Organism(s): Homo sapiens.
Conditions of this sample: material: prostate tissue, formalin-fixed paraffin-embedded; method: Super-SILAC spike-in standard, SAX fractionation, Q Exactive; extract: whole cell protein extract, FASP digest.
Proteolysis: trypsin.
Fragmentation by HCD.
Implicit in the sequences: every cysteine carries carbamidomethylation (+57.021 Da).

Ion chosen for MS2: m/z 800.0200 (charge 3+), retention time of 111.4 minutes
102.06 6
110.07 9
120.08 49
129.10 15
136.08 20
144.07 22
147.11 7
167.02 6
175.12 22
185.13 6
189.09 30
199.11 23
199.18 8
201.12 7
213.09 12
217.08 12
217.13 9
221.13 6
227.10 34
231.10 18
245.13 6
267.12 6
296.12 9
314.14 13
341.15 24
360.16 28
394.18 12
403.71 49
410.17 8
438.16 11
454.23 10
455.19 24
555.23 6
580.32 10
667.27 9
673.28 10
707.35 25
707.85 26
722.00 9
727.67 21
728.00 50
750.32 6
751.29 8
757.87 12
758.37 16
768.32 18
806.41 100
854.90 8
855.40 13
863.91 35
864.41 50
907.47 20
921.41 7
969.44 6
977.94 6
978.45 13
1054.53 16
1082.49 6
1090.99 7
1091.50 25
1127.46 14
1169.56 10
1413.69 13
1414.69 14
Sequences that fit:
  DTPENN[Deamidated]PDTPFDFTPENYKR, probability 0.85
  DTPEN[Deamidated]NPDTPFDFTPENYKR, probability 0.15
Localization is not certain.
Chemical formula: C105H148N26O39
Explained intensity: 72%
Backbone bonds with an ion: 13 of 19
Protein match: NADH dehydrogenase [ubiquinone] flavoprotein 2, mitochondrial (NDUFV2, P19404)
Protein positions: 43-62
Neutral mass: 2397.038 Da
Peak labels (best match): [(102.06, "Imm-E"), (120.08, "Imm-F"), (136.08, "Imm-Y"), (175.12, "y1"), (189.09, "a2"), (199.11, "internal TP"), (213.09, "internal N[Deamidated]P"), (217.08, "b2"), (217.13, "internal PF-CO"), (227.10, "internal PE"), (245.13, "internal PF"), (296.12, "b3-H2O"), (314.14, "b3"), (341.15, "internal PEN"), (360.16, "internal PFD"), (403.71, "y6^2+"), (454.23, "y7^2+"), (580.32, "y4"), (673.28, "internal PDTPFD"), (707.35, "y11^2+"), (707.85, "y11^2+ isotope"), (751.29, "b7-H2O"), (757.87, "y12^2+"), (758.37, "y12^2+ isotope"), (806.41, "y6"), (854.90, "y14-H2O^2+"), (855.40, "y14-H2O^2+ isotope"), (863.91, "y14^2+"), (864.41, "y14^2+ isotope"), (907.47, "y7"), (921.41, "y15^2+"), (969.44, "y16-H2O^2+"), (978.45, "y16^2+"), (1054.53, "y8"), (1082.49, "y18-H2O^2+"), (1091.50, "y18^2+"), (1169.56, "y9"), (1413.69, "y11"), (1414.69, "y11 isotope")]